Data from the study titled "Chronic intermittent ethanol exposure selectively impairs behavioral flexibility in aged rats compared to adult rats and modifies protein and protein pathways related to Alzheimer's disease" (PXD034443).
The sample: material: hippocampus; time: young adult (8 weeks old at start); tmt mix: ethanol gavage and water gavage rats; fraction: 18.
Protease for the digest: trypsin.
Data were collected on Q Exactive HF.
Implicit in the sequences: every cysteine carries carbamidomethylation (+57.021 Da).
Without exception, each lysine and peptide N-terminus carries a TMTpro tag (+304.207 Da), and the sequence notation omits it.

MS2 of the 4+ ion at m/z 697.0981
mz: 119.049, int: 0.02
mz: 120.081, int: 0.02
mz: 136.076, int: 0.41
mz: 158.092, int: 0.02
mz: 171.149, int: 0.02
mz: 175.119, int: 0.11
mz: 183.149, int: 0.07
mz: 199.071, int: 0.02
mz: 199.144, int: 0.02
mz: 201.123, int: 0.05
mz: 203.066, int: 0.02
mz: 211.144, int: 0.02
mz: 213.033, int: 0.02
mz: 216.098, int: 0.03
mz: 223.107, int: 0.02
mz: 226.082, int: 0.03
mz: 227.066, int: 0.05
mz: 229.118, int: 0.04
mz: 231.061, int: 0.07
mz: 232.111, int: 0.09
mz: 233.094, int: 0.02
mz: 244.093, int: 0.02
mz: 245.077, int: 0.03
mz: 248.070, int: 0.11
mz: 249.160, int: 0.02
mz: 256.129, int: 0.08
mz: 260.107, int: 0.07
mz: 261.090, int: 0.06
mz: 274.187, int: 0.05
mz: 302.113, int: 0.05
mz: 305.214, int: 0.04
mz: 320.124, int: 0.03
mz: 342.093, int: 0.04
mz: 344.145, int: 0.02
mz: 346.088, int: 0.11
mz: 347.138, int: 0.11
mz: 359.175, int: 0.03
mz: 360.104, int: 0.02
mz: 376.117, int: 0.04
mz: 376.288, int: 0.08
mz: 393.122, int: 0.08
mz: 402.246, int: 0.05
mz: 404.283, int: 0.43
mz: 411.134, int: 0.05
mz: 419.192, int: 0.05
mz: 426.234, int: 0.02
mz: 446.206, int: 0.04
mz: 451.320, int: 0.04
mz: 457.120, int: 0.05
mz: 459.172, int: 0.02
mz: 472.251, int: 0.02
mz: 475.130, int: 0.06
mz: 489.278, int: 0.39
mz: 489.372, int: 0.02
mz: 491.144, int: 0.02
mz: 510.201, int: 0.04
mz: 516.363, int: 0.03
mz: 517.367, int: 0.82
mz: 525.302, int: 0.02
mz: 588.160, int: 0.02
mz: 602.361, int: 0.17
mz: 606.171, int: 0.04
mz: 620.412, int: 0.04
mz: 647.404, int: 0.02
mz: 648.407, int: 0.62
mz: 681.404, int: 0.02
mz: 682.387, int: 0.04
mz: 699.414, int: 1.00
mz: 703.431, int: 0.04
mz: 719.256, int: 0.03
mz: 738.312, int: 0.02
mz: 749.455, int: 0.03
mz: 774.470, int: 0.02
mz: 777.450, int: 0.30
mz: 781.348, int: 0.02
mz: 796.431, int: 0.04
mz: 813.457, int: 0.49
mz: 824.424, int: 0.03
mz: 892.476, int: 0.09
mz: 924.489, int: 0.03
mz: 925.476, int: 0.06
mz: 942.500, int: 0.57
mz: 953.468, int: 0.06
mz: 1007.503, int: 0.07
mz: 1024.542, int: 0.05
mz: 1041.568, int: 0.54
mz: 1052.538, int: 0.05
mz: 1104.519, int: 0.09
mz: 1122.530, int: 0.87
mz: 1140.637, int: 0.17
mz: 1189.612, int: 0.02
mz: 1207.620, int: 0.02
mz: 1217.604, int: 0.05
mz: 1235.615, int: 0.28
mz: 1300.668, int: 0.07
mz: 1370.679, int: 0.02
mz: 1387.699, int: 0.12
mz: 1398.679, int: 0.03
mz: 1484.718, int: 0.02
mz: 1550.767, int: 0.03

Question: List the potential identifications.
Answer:
1) VLMEDDDLYSCVVENPISQVR 99%

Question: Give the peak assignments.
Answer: 699.41 y(6) | 1122.53 b(7) | 517.37 b(2) | 648.41 b(3) | 942.50 y(8) | 1041.57 y(9) | 813.46 y(7) | 404.28 b(1) | 136.08 imm Y | 489.28 y(4) | 777.45 b(4) | 1235.62 b(8) | 602.36 y(5) | 1140.64 y(10) | 1387.70 y(12) | 248.07 int(SC) | 346.09 int(DDD) | 347.14 int(SCV) | 175.12 y(1) | 892.48 b(5) | 1104.52 b(7)-H2O | 232.11 int(CV-CO) | 393.12 int(YSC-H2O) | 376.29 a(1) | 1007.50 b(6) | 231.06 int(DD) | 183.15 int(PI-CO) | 260.11 int(CV) | 1300.67 y(11) | 475.13 int(EDDD) | 925.48 y(8)-NH3 | 261.09 int(ME) | 1024.54 y(9)-NH3 | 227.07 int(ED-H2O) | 411.13 int(YSC) | 201.12 int(IS) | 1217.60 b(8)-H2O | 402.25 y(3) | 274.19 y(2) | 620.41 a(3) | 682.39 y(6)-NH3 | 342.09 int(EDD-H2O) | 229.12 int(DL) | 446.21 int(SCVV) | 376.12 int(MED) | 305.21 tag ion | 796.43 y(7)-NH3 | 510.20 int(YSCV) | 245.08 int(ED) | 924.49 y(8)-H2O | 216.10 int(SQ) | 1398.68 b(9) | 226.08 int(EN-H2O) | 1550.77 y(13) | 359.18 int(CVV) | 749.46 a(4) | 171.15 int(VV-CO) | 489.37 a(2) | 1370.68 y(12)-NH3 | 244.09 int(EN) | 360.10 int(EDD) | 472.25 y(4)-NH3 | 426.23 int(PISQ) | 344.15 int(DDL) | 459.17 int(DDDL) | 1207.62 a(8) | 199.14 int(VV) | 203.07 int(DD-CO) | 491.14 int(MEDD) | 233.09 int(ME-CO) | 525.30 int(PISQV) | 158.09 y(1)-NH3 | 211.14 int(PI) | 681.40 y(6)-H2O

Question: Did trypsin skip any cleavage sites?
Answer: The peptide contains none.

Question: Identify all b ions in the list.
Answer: b1, b2, b3, b4, b5, b6, b7, b8 and b9.